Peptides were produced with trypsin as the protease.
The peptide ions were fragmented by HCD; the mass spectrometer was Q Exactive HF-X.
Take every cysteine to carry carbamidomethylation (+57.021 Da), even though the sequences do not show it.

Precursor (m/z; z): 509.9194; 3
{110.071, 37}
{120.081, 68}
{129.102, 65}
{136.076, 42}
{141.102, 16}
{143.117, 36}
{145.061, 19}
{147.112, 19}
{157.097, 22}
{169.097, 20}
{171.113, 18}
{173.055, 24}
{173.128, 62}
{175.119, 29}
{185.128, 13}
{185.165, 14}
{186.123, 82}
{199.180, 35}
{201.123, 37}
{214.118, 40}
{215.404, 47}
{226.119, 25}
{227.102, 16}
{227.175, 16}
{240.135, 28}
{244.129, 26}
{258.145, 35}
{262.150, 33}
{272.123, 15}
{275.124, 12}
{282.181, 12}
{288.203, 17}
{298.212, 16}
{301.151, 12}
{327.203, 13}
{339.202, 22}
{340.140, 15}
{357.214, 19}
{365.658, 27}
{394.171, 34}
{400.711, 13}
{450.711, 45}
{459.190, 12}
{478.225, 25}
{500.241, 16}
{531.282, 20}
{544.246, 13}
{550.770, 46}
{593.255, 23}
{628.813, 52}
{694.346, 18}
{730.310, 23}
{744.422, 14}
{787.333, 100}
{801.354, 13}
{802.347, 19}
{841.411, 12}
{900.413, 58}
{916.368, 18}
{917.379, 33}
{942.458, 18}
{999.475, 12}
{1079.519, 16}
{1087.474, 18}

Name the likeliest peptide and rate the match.
1) N[Deamidated]GVGVTVIGHDSESR [95%]

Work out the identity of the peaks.
imm(H) = 110.071; a2 = 145.061; b2 = 173.055; y1 = 175.119; internal-GVG = 214.118; internal-GVT-H2O = 240.135; a3 = 244.129; internal-GVT = 258.145; y2 = 262.150; b3 = 272.123; internal-VGVT = 357.214; y6++ = 365.658; y7++ = 394.171; y8++ = 450.711; y4 = 478.225; y9++ = 500.241; y10++ = 550.770; y5 = 593.255; y12++ = 628.813; y6 = 730.310; y7 = 787.333; y8 = 900.413; y9 = 999.475

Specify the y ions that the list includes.
y1, y2, y4, y5, y6, y7, y8, y9, y10 and y12.

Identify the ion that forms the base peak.
The ion y7 gives the peak at m/z 787.333; it corresponds to the last 7 residues (GHDSESR), charge 1+.